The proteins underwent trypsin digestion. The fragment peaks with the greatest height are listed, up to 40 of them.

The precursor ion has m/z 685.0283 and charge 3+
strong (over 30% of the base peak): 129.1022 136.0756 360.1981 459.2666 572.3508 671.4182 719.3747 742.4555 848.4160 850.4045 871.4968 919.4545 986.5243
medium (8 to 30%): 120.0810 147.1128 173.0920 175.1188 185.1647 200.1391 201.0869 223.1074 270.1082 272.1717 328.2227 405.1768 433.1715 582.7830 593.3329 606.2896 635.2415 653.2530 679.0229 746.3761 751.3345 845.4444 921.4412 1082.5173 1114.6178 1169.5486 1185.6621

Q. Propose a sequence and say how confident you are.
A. QPNNDTVVAKDEAVIVANR
Assignment confidence: almost certain

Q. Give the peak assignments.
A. internal EA-CO 173.0920 | y1 175.1188 | internal AK 200.1391 | internal EA 201.0869 | y3 360.1981 | y4 459.2666 | y5 572.3508 | b11-H2O^2 582.7830 | y11^2 593.3329 | b6-NH3 653.2530 | y6 671.4182 | precursor-H2O^3 679.0229 | y7 742.4555 | b7-H2O 751.3345 | b8-H2O 850.4045 | y8 871.4968 | b9-H2O 921.4412 | y9 986.5243 | y10 1114.6178 | y11 1185.6621